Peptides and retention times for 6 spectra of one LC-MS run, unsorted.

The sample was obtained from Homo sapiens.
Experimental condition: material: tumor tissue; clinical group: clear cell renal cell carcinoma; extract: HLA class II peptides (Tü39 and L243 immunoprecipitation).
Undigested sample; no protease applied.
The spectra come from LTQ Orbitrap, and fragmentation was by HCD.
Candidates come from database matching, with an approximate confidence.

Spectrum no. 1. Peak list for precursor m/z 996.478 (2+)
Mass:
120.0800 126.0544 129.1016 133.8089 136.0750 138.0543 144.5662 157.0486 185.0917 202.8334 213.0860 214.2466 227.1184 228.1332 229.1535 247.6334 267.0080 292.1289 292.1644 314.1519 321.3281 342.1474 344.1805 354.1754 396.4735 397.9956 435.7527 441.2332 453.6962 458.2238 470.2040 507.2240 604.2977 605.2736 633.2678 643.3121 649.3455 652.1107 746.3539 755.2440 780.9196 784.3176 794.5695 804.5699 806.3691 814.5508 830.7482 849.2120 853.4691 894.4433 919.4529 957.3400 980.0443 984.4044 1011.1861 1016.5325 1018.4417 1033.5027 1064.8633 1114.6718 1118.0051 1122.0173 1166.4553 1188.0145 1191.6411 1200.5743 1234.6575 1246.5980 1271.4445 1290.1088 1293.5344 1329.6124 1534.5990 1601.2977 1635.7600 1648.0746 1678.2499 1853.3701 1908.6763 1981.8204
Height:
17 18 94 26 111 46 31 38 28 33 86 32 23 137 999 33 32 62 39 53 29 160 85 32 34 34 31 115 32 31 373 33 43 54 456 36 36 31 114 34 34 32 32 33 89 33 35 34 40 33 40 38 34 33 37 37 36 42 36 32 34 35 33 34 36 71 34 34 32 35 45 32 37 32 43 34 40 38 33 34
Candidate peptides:
#1 [-17.0265]-QMVQYIYKYTSYPDPI, 0.99
Ion assignments: 229.1535 -> y2 | 633.2678 -> b5 | 470.2040 -> b4 | 342.1474 -> b3 | 228.1332 -> int(VQ) | 441.2332 -> y4 | 746.3539 -> b6 | 136.0750 -> Y immonium | 213.0860 -> int(PD) | 344.1805 -> y3 | 1200.5743 -> b9 | 292.1289 -> int(QY) | 605.2736 -> a5 | 314.1519 -> a3 | 604.2977 -> y5 | 292.1644 -> int(YK) | 1246.5980 -> y10 | 185.0917 -> int(PD-CO)
Recorded at 91.0 min

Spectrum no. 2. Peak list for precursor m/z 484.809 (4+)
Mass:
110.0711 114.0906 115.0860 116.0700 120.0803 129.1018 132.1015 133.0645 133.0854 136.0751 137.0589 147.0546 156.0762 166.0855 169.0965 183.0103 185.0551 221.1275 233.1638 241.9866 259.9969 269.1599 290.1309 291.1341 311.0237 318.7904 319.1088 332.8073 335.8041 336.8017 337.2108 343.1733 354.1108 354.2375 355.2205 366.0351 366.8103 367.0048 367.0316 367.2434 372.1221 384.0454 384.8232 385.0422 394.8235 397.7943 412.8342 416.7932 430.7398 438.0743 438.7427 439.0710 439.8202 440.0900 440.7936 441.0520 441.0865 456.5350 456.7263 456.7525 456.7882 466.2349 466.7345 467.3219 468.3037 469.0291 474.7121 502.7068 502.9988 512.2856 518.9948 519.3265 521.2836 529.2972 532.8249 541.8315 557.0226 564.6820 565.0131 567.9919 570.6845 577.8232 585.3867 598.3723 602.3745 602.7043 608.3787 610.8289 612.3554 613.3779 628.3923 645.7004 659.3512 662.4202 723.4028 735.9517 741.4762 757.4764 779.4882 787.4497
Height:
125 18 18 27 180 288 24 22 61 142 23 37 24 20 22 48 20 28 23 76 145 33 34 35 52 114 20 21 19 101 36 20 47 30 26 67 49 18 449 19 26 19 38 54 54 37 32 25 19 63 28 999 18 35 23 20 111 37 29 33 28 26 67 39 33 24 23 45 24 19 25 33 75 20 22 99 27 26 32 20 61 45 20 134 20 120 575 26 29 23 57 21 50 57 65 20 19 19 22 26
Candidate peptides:
#1 LPRVFKLFRALGLRHL, 0.99
Ion assignments: 608.3787 -> y15³⁺ | 120.0803 -> F immonium | 598.3723 -> y10²⁺ | 110.0711 -> H immonium | 541.8315 -> y9²⁺ | 628.3923 -> int(PRVFK) | 662.4202 -> y11²⁺ | 456.5350 -> y15⁴⁺ | 269.1599 -> y2 | 456.7882 -> y15⁴⁺ M+1 | 132.1015 -> y1 | 613.3779 -> b5 | 779.4882 -> y7 | 602.3745 -> b15³⁺ | 585.3867 -> a5 | 735.9517 -> y12²⁺ | 367.2434 -> b3 | 741.4762 -> b6 | 114.0906 -> y1-H2O
Recorded at 64.3 min

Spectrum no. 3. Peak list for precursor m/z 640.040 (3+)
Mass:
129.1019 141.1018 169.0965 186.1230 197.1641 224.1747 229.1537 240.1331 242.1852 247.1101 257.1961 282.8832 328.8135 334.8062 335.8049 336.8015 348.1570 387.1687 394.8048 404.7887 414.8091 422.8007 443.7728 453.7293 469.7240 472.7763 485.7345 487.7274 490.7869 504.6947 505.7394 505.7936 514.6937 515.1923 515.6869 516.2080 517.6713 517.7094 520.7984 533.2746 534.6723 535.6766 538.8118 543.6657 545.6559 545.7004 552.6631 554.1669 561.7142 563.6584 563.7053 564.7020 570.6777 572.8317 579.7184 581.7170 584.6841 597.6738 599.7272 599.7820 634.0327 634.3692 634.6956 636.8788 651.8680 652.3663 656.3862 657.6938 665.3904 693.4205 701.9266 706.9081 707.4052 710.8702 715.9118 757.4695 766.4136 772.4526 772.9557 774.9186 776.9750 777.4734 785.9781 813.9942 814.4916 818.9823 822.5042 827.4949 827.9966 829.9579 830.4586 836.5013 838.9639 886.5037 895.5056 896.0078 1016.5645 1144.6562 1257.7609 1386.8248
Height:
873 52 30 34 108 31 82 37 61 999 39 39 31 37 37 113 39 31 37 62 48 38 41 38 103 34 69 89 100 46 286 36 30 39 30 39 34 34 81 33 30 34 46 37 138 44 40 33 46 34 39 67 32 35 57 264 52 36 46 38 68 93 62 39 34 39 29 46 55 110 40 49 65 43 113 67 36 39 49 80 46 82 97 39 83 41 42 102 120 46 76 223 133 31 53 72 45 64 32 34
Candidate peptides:
#1 KIKKYRLQQAQKGTPM, 0.99
Ion assignments: 247.1101 -> y2 | 836.5013 -> b14²⁺ | 838.9639 -> y14²⁺ | 827.9966 -> b14-H2O²⁺ M+1 | 693.4205 -> b11²⁺ | 827.4949 -> b14-H2O²⁺ | 785.9781 -> b13²⁺ | 634.3692 -> prec-H2O³⁺ M+1 | 777.4734 -> b13-H2O²⁺ M+1 | 774.9186 -> y13²⁺ | 830.4586 -> y14-NH3²⁺ | 896.0078 -> y15²⁺ M+1 | 634.0327 -> prec-H2O³⁺ | 757.4695 -> b12²⁺ | 242.1852 -> b2 | 895.5056 -> y15²⁺ | 776.9750 -> b13-H2O²⁺ | 829.9579 -> y14-H2O²⁺ | 710.8702 -> y12²⁺ | 348.1570 -> y3 | 533.2746 -> y5 | 387.1687 -> y4-H2O | 224.1747 -> b2-H2O | 886.5037 -> y15-H2O²⁺
Recorded at 19.4 min

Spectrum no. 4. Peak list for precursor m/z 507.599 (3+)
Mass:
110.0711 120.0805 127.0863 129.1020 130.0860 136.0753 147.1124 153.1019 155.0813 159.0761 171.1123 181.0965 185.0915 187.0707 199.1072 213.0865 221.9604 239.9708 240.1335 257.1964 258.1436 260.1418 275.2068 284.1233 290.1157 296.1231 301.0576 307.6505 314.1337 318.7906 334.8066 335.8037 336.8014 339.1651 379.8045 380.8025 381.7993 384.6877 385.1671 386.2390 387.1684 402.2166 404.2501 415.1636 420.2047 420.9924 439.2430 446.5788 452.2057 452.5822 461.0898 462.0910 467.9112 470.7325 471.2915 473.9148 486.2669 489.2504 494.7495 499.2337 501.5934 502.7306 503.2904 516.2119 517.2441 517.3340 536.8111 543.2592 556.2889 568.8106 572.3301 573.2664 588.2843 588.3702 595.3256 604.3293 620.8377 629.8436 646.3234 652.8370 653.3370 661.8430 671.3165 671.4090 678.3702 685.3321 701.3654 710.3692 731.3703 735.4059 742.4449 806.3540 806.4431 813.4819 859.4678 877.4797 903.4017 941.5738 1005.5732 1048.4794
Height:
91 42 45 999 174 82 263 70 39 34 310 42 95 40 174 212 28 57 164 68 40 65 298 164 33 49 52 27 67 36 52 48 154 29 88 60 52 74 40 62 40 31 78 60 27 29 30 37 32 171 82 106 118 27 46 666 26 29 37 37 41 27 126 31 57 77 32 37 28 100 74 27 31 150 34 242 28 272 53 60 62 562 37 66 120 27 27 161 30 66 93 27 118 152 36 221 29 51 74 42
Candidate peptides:
#1 TPDAMKAAM[+15.9949]ALEKK, 0.99
Ion assignments: 129.1020 -> y1-H2O | 473.9148 -> y13³⁺ | 661.8430 -> y12²⁺ | 171.1123 -> a2 | 275.2068 -> y2 | 629.8436 -> y12-CH4SO²⁺ | 147.1124 -> y1 | 604.3293 -> y11²⁺ | 877.4797 -> y8 | 130.0860 -> y1-NH3 | 199.1072 -> b2 | 284.1233 -> int(PDA) | 710.3692 -> y13²⁺ | 813.4819 -> y8-CH4SO | 588.3702 -> y5 | 503.2904 -> y9²⁺ | 678.3702 -> y13-CH4SO²⁺ | 806.4431 -> y7 | 568.8106 -> y10²⁺ | 742.4449 -> y7-CH4SO | 404.2501 -> y3 | 517.3340 -> y4 | 572.3301 -> y11-CH4SO²⁺ | 1005.5732 -> y9 | 384.6877 -> b8-H2O²⁺ | 257.1964 -> y2-H2O | 314.1337 -> b3 | 735.4059 -> y6 | 671.4090 -> y6-CH4SO | 653.3370 -> y12-H2O²⁺ M+1 | 386.2390 -> y3-H2O | 415.1636 -> int(PDAM) | 652.8370 -> y12-H2O²⁺ | 941.5738 -> y9-CH4SO | 296.1231 -> b3-H2O | 471.2915 -> y9-CH4SO²⁺ | 181.0965 -> b2-H2O | 501.5934 -> prec-H2O³⁺ | 385.1671 -> b4 | 543.2592 -> int(PDAMK) | 859.4678 -> y8-H2O | 595.3256 -> y11-H2O²⁺ | 290.1157 -> int(AAM[+15.9949]) | 536.8111 -> y10-CH4SO²⁺ | 402.2166 -> int(AMKA) | 516.2119 -> b5 | 439.2430 -> y8²⁺ | 502.7306 -> b10²⁺ | 701.3654 -> y13-H2O²⁺ | 486.2669 -> prec-CH4SO³⁺
Recorded at 36.0 min

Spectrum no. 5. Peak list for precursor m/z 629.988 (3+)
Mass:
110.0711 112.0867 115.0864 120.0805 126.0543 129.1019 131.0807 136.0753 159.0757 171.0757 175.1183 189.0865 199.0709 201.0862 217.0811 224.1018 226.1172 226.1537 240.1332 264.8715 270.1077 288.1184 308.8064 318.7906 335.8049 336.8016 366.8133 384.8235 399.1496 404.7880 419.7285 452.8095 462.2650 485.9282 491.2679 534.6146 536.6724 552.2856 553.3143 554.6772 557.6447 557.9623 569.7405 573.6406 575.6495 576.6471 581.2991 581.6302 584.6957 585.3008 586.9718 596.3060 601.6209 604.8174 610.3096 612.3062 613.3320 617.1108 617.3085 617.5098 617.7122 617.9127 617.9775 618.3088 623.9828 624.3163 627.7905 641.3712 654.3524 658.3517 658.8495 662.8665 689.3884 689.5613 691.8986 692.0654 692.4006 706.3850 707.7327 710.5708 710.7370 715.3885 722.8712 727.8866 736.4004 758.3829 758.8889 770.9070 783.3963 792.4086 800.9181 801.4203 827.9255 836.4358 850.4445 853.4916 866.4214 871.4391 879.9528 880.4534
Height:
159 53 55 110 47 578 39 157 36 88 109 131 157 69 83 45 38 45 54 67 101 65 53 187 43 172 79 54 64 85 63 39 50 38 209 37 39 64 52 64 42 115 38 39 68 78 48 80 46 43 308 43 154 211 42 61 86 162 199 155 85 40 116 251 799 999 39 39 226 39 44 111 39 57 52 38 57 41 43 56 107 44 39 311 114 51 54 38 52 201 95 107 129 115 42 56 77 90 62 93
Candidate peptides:
#1 ESAEFVCKRGYRLSSR, 0.99
Ion assignments: 624.3163 -> prec-NH3³⁺ | 623.9828 -> prec-H2O³⁺ | 727.8866 -> y12-NH3²⁺ | 586.9718 -> y15³⁺ | 654.3524 -> y11-NH3²⁺ | 604.8174 -> y10-NH3²⁺ | 792.4086 -> y13-NH3²⁺ | 199.0709 -> b2-H2O | 136.0753 -> Y immonium | 189.0865 -> a2 | 827.9255 -> y14-NH3²⁺ | 557.9623 -> y14³⁺ | 836.4358 -> y14²⁺ | 736.4004 -> y12²⁺ | 662.8665 -> y11²⁺ | 120.0805 -> F immonium | 175.1183 -> y1 | 801.4203 -> y13²⁺ M+1 | 270.1077 -> b3-H2O | 800.9181 -> y13²⁺ | 880.4534 -> y15²⁺ M+1 | 871.4391 -> y15-NH3²⁺ | 613.3320 -> y10²⁺ | 217.0811 -> b2 | 201.0862 -> int(AE) | 288.1184 -> b3 | 399.1496 -> b4-H2O | 419.7285 -> y7²⁺ | 879.9528 -> y15²⁺ | 112.0867 -> R-NH3 immonium | 553.3143 -> y9-NH3²⁺ | 462.2650 -> y4 | 131.0807 -> int(SA-CO) | 159.0757 -> int(SA)
Recorded at 30.8 min

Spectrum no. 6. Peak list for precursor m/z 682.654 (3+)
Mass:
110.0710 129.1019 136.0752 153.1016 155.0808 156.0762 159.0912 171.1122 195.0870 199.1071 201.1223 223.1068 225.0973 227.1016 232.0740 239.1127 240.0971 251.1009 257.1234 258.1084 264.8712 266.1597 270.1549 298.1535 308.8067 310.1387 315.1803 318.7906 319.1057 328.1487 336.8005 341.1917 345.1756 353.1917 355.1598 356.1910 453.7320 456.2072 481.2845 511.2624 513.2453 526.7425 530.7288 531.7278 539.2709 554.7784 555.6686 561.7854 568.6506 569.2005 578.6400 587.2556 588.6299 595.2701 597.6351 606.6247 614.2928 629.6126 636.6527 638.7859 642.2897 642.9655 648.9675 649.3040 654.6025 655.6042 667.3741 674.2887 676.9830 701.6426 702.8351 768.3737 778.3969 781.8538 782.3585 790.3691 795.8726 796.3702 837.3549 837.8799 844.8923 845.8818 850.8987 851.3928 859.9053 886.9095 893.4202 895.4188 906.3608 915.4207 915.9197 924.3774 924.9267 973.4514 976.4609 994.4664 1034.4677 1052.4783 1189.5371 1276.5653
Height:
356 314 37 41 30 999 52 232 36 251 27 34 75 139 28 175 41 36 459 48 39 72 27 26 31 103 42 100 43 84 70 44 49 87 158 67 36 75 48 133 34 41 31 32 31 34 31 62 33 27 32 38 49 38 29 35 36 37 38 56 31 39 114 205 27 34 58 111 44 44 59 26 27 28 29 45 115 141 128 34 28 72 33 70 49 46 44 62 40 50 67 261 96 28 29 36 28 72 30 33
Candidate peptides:
#1 TPEQWKSHKSYSCQVTH, 0.99
Ion assignments: 156.0762 -> y1 | 257.1234 -> y2 | 110.0710 -> H immonium | 924.3774 -> y8 | 199.1071 -> b2 | 171.1122 -> a2 | 649.3040 -> y16³⁺ M+1 | 239.1127 -> y2-H2O | 355.1598 -> int(PEQ) | 796.3702 -> y13²⁺ M+1 | 227.1016 -> int(PE) | 837.3549 -> y7 | 795.8726 -> y13²⁺ | 648.9675 -> y16³⁺ | 674.2887 -> y6 | 310.1387 -> b3-H2O | 353.1917 -> int(KSH) | 328.1487 -> b3 | 225.0973 -> int(SH) | 456.2072 -> b4 | 266.1597 -> int(HK) | 1052.4783 -> y9 | 845.8818 -> b14²⁺ | 851.3928 -> y14-NH3²⁺ | 356.1910 -> y3 | 915.9197 -> y15-H2O²⁺ M+1 | 561.7854 -> b9²⁺ | 895.4188 -> b15²⁺ | 702.8351 -> y12²⁺ | 638.7859 -> y11²⁺ | 159.0912 -> W immonium | 915.4207 -> y15-H2O²⁺ | 859.9053 -> y14²⁺ | 258.1084 -> int(EQ) | 481.2845 -> int(KSHK) | 886.9095 -> b15-NH3²⁺ | 676.9830 -> prec-NH3³⁺ | 319.1057 -> int(SCQ) | 315.1803 -> int(WK) | 526.7425 -> y9²⁺ | 240.0971 -> int(EQ-H2O) | 595.2701 -> y10²⁺ | 587.2556 -> y5 | 136.0752 -> Y immonium | 614.2928 -> a5 | 994.4664 -> b8 | 251.1009 -> int(SY) | 223.1068 -> int(SY-CO) | 1276.5653 -> y11 | 850.8987 -> y14-H2O²⁺ | 642.2897 -> b5 | 539.2709 -> int(WKSH) | 1189.5371 -> y10 | 782.3585 -> b13²⁺ M+1 | 976.4609 -> b8-H2O | 781.8538 -> b13²⁺ | 232.0740 -> int(CQ) | 1034.4677 -> y9-H2O | 201.1223 -> int(VT)
Recorded at 24.3 min